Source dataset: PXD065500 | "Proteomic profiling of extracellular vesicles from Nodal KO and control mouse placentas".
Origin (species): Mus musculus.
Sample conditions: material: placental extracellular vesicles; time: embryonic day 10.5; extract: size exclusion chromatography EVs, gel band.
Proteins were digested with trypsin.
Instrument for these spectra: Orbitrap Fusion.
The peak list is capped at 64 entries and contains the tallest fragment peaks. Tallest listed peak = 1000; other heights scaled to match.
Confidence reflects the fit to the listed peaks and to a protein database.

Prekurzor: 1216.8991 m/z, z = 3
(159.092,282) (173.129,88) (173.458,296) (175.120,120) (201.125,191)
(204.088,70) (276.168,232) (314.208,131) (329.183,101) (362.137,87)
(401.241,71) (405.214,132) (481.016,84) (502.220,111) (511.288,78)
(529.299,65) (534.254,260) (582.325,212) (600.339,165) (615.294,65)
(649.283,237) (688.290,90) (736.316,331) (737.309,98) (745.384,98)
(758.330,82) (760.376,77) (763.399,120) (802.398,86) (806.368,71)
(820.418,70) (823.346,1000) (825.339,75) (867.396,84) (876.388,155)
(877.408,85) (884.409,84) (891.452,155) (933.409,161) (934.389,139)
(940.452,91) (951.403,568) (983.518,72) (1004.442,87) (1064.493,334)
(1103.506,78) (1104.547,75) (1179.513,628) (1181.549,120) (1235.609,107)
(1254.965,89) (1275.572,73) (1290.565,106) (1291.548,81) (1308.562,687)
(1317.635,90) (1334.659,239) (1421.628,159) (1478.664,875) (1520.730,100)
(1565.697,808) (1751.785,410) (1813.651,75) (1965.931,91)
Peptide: SILSQAYGATENVADYTLWSGLEDLQSSDEETR [confident, 99%]
Modified residues: none; Molecular formula: C156H238N40O61; Calculated monoisotopic mass: 3647.6751 Da; Error: +0.1 ppm; Protein match: Prolactin-7A1 (Prl7a1, O54830); Taxon: Mus musculus; Residues whose order the peaks leave open: S1-I2, T10-N12, A14-D15, T17-L18
Annotation: {"imm W": 159.092, "a2": 173.129, "y1": 175.120, "b2": 201.125, "y2": 276.168, "b3": 314.208, "internal LSQ": 329.183, "b4": 401.241, "y3": 405.214, "b5-H2O": 511.288, "b5": 529.299, "y4": 534.254, "b6-H2O": 582.325, "b6": 600.339, "y5": 649.283, "y6": 736.316, "y6 iso1": 737.309, "b7-H2O": 745.384, "b7": 763.399, "b8": 820.418, "y7": 823.346, "y15-H2O 2+": 867.396, "y15 2+": 876.388, "b9": 891.452, "y8-H2O": 933.409, "y8-NH3": 934.389, "y8": 951.403, "y9": 1064.493, "y10": 1179.513, "b12": 1235.609, "y11-H2O": 1290.565, "y11-NH3": 1291.548, "y11": 1308.562, "b13-NH3": 1317.635, "b13": 1334.659, "y12": 1421.628, "y13": 1478.664, "b15": 1520.730, "y14": 1565.697, "y15": 1751.785, "y17": 1965.931}